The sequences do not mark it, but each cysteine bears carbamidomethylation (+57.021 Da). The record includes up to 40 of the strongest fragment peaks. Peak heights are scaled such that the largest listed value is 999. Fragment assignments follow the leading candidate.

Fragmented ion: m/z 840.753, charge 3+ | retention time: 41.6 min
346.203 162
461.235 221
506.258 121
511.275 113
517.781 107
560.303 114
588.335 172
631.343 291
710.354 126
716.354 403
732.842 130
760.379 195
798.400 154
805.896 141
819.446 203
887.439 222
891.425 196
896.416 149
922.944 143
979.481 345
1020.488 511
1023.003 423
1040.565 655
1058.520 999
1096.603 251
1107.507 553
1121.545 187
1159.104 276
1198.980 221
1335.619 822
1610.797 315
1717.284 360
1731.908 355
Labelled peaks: 346.20 = y3; 461.24 = y4; 560.30 = y5; 631.34 = y6; 760.38 = y7; 891.43 = y8; 1107.51 = y10; 1335.62 = y12; 1610.80 = y14; 805.90 = y14++; 887.44 = y15++; 922.94 = y16++; 979.48 = y17++; 1023.00 = y18++; 1058.52 = y19++
Putative IDs:
- GFSIASIAYFKDLSEMEAVDAQK - confident, 99%
Theoretical neutral mass: 2519.2254 Da; Matched intensity: 53%; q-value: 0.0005

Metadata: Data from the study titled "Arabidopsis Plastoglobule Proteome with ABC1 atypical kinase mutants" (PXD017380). The biological source of the sample is Arabidopsis thaliana. Recorded for this sample: strain: Col-0; time: 2.5 weeks growth; medium: soil, 16 hour photoperiod. Protease for the digest: trypsin. Acquisition instrument: Q Exactive.